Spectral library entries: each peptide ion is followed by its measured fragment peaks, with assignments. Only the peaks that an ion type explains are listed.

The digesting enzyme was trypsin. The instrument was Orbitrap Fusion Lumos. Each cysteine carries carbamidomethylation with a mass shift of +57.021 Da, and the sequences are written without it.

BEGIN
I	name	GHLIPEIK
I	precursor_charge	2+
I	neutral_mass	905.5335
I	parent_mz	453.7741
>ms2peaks
110.072	19 imm(H)
129.103	100 y1-H2O
130.086	51 y1-NH3
147.113	89 y1
167.093	25 a2
195.088	82 b2
260.197	54 y2
308.172	84 b3
340.188	25 internal IPE
421.256	29 b4
486.292	71 y4
599.376	18 y5
647.350	13 b6
712.461	16 y6
END
Conf.: high, 99%

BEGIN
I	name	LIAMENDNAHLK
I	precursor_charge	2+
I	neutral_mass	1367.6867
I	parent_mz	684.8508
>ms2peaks
147.113	4 y1
175.090	12 internal AM-CO
185.129	3 internal IA
199.181	87 a2
203.085	7 internal AM
209.103	3 internal AH
223.156	4 internal HL-CO
227.176	50 b2
251.150	10 internal HL
260.197	7 y2
261.091	4 internal ME
298.213	25 b3
323.147	3 internal NAH
332.128	3 internal AME
397.256	25 y3
436.232	2 internal NAHL
438.173	3 internal DNAH
468.294	9 y4
565.310	3 y5-NH3
582.337	16 y5
697.365	10 y6
811.406	26 y7
922.439	15 y8-H2O
923.430	9 y8-NH3
940.449	46 y8
1054.467	5 y9-NH3
1071.488	44 y9
1124.514	5 y10-H2O
1125.503	11 y10-NH3
1142.530	100 y10
1255.612	6 y11
END
Conf.: high, 99%

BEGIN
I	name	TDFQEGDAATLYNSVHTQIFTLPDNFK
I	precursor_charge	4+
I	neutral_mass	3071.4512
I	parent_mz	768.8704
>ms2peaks
189.087	6 a2
213.087	5 internal PD
217.081	12 b2
276.134	10 internal FQ
294.181	5 y2
326.171	10 internal LPD
327.130	17 internal PDN
364.151	5 b3
408.224	16 y3
474.199	11 b4-H2O
492.209	7 b4
523.252	7 y4
602.291	6 y5-H2O
603.276	13 y5-NH3
620.304	100 y5
733.388	21 y6
793.304	12 b7
834.434	24 y7
846.321	6 b8-H2O
864.343	8 b8
935.385	6 b9
953.475	6 y16-H2O++
981.491	14 y8
1010.522	5 y17-NH3++
1018.413	7 b10-H2O
1094.572	14 y9
1140.574	8 y20++
1222.636	8 y10
1323.690	14 y11
1460.749	16 y12
1760.889	12 y15
1923.954	39 y16
END
Conf.: high, 99%

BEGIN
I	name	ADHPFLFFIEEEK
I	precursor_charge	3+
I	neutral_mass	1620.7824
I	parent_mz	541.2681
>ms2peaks
147.113	35 y1
258.144	27 y2-H2O
276.155	28 y2
324.131	37 b3
387.187	24 y3-H2O
405.197	20 y3
516.229	31 y4-H2O
534.240	70 y4
568.250	64 b5
647.323	81 y5
653.339	26 a6
681.334	100 b6
794.393	88 y6
828.403	78 b7
975.474	17 b8
END
Conf.: high, 99%

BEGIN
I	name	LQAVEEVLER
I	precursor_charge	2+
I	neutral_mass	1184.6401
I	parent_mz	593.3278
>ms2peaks
175.119	9 y1
201.123	1 internal VE-CO
225.123	8 b2-NH3
229.119	2 internal VE
242.150	21 b2
259.093	1 internal EE
304.161	2 y2
313.187	11 b3
358.161	2 internal VEE
400.219	2 y3-NH3
417.246	4 y3
429.198	3 internal AVEE
516.314	9 y4
627.344	1 y5-H2O
645.359	13 y5
756.389	4 y6-H2O
774.399	35 y6
873.467	30 y7
926.493	1 y8-H2O
944.502	100 y8
1054.552	15 y9-H2O
1055.537	13 y9-NH3
1072.564	4 y9
END
Conf.: high, 99%